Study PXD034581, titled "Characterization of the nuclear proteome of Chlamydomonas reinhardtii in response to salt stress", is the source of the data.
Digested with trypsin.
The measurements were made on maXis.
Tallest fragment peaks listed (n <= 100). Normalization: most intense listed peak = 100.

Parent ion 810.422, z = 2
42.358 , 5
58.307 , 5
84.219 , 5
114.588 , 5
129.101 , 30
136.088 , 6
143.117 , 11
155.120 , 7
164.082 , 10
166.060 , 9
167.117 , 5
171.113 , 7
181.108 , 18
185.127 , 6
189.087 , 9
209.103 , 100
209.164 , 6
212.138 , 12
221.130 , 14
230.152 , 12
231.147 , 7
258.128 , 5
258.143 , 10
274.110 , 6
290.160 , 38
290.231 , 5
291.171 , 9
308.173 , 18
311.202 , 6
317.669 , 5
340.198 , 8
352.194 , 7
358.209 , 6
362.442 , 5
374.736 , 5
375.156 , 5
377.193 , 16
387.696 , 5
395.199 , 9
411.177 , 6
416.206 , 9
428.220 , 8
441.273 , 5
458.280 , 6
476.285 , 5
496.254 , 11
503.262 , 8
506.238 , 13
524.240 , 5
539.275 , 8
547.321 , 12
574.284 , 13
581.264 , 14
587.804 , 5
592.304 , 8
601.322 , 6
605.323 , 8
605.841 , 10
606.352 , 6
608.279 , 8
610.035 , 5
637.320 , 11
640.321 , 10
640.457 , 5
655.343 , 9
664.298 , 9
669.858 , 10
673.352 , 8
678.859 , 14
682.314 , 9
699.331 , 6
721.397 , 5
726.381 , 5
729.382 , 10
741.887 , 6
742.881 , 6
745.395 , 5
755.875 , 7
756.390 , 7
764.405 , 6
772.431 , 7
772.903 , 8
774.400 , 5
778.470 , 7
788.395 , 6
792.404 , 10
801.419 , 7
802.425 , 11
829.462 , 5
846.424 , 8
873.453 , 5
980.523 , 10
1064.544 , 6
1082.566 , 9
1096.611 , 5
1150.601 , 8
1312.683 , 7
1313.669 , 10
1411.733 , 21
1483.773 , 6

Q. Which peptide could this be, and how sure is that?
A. HAVSEGTKAVTKFTSG - 99%

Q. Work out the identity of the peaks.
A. 209.103 is b(2), 290.160 is b(3)-H2O, 1411.733 is y(14), 181.108 is a(2), 308.173 is b(3), 377.193 is b(4)-H2O, 678.859 is b(13)(2+), 581.264 is b(6), 506.238 is b(5)-H2O, 143.117 is internal AV-CO, 729.382 is b(14)(2+), 669.858 is b(13)-H2O(2+), 640.321 is y(6), 258.143 is internal AVS, 980.523 is b(10), 792.404 is b(8)-H2O, 189.087 is internal TS, 395.199 is b(4), 664.298 is b(7)-H2O, 682.314 is b(7), 772.903 is b(15)(2+), 605.323 is b(12)(2+), 539.275 is y(5), 1312.683 is y(13), 801.419 is precursor-H2O(2+), 171.113 is internal AV, 411.177 is y(4), 1064.544 is b(11)-NH3, 764.405 is b(15)-NH3(2+), 741.887 is y(15)(2+), 476.285 is internal VTKF, 524.240 is b(5), 721.397 is y(7)-H2O, 1096.611 is y(11)

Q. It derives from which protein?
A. Histone H2B.3 (P54346), residues 138 to 153; the same sequence is also encoded elsewhere (other genes: 18).

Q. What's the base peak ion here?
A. Identity of m/z 209.103: b(2) - the first 2 residues (HA), charge 1+.